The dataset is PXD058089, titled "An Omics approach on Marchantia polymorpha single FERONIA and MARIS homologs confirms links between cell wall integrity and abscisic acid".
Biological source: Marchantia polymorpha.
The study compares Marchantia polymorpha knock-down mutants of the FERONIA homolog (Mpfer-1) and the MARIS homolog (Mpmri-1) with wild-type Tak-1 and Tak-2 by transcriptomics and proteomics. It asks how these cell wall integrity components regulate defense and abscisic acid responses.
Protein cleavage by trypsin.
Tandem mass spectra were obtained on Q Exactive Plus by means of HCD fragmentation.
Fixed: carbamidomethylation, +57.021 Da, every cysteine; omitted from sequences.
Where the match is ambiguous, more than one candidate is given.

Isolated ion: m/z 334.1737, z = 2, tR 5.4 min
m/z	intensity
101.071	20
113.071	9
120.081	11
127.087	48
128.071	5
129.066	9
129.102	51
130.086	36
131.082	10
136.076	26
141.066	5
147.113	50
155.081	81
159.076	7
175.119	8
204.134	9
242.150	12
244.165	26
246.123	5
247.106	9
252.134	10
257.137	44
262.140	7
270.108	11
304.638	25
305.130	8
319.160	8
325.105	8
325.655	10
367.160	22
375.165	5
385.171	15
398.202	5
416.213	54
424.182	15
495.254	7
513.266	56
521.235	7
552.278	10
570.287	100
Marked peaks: {"a2": 127.087, "y1-18": 129.102, "y1-17": 130.086, "y1": 147.113, "b2": 155.081, "b3": 252.134, "y5^2+": 257.137, "y2": 262.140, "PGD internal": 270.108, "y3": 319.160, "PPGD internal": 367.160, "y4-18": 398.202, "y4": 416.213, "y5-18": 495.254, "y5": 513.266, "b6": 521.235, "y6-18": 552.278, "y6": 570.287}
Suggested sequence: PGPPGDK
Reliability: 0.99
Chemical formula: C29H46N8O10
Precursor error: -1.3 ppm
Intensity explained: 70%
Backbone bonds with an ion: 6 of 6
Source protein: AAA+ ATPase domain-containing protein (AXG93_1952s1040, A0A176WL91)
Protein positions: 12-18
Neutral mass: 666.333 Da